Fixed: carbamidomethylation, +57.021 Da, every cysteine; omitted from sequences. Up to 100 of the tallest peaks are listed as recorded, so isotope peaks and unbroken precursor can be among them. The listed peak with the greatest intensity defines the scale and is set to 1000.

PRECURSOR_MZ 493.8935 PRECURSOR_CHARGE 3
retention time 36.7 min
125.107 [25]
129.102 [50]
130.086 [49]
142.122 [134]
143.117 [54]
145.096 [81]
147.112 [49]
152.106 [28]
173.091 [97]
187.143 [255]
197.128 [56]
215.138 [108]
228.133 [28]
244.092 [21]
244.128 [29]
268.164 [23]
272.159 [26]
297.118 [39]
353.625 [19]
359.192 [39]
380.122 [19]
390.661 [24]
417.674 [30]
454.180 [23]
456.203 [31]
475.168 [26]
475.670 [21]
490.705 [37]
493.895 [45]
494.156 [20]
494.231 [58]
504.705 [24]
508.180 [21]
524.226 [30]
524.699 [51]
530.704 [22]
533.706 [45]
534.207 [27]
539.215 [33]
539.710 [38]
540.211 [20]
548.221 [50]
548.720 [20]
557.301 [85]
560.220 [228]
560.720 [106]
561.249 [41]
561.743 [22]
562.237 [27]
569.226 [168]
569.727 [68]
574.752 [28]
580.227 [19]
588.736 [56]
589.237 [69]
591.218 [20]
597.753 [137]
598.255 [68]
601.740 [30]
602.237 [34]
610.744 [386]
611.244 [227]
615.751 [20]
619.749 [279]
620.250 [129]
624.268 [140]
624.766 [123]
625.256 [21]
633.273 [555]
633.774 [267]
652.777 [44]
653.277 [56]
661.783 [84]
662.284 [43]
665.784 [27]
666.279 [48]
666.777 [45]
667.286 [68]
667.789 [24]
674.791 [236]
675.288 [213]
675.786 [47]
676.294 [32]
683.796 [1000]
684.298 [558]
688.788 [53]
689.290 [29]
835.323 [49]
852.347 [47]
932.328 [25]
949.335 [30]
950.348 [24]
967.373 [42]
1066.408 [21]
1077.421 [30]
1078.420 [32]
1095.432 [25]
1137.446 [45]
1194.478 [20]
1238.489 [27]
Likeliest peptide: ITAVQDNLNNPDK + a calcium ion in place of two protons (+37.947 Da) (site open)
ID confidence: probable
Organism: Nitrososphaera viennensis | Neutral mass: 1478.659 Da
Fragment annotation:
147.112 → y1
359.192 → y3
967.373 → y8
1095.432 → y9
548.221 → y9^2+
597.753 → y10^2+
633.273 → y11^2+
683.796 → y12^2+
215.138 → b2
666.279 → b6
129.102 → y1-H2O
130.086 → y1-NH3
244.128 → y2-H2O
456.203 → y4-NH3
1077.421 → y9-H2O
539.215 → y9-H2O^2+
539.710 → y9-NH3^2+
589.237 → y10-NH3^2+
624.268 → y11-H2O^2+
674.791 → y12-H2O^2+
197.128 → b2-H2O
268.164 → b3-H2O
187.143 → a2
493.895 → p^3+
145.096 → int TA-CO
173.091 → int TA
228.133 → int VQ
272.159 → int TAV
494.231 → p^3+ M+1
540.211 → y9-NH3^2+ M+1
548.720 → y9^2+ M+1
598.255 → y10^2+ M+1
624.766 → y11-H2O^2+ M+1
633.774 → y11^2+ M+1
675.288 → y12-H2O^2+ M+1
675.786 → y12-H2O^2+ M+2
684.298 → y12^2+ M+1
1078.420 → y9-H2O M+1

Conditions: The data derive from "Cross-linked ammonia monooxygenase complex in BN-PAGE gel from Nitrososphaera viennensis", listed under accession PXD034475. Organism: Nitrososphaera viennensis EN76. Conditions of this sample: strain: EN76; material: membrane protein complex (ammonia monooxygenase band); treatment: DSSO cross-linking; medium: freshwater medium with ammonium chloride and pyruvate, continuous culture; extract: DDM membrane extract, BN-PAGE band 7. Protein digestion was performed with trypsin. The peptide ions were fragmented by HCD; the mass spectrometer was Q Exactive HF.